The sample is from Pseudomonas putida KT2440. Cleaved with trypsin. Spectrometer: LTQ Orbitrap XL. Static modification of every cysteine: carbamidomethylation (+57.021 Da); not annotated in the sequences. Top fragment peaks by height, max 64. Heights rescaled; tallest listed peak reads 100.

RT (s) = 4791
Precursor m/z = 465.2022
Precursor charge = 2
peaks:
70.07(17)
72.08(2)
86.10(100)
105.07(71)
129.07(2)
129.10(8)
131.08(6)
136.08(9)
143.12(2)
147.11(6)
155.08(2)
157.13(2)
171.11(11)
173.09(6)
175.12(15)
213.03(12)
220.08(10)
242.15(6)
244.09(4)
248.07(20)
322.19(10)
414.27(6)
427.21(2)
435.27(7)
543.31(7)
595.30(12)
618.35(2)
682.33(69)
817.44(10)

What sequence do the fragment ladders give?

The 2+ precursor at m/z 465.2022 corresponds to a neutral mass of 928.390 Da.

y ladder as read from the C-terminus, with water plus a proton (19.018) as the base:
y1 175.12: +156.10 = R
y2 322.19: +147.07 = F
y3 435.27: +113.08 = L/I
y4 595.30: +160.03 = C(+57.02)
y5 682.33: +87.03 = S
Delta mass, final y ion to intact peptide (MH+): 247.07 = a gap, perhaps C(+57.02) + S

These singly charged ions give only part of the sequence: [247.07]SCLFR. Any L could be I.

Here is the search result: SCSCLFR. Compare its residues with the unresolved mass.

The gap of 247.07 is SC[Carbamidomethyl], calculated 247.063.
Calculated mass 928.390 Da; observed 928.390 Da.

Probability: 0.99
Peak assignments:
mz,ion
175.12,y1
322.19,y2
435.27,y3
595.30,y4
682.33,y5
248.07,b2
220.08,a2
86.10,immonium L/I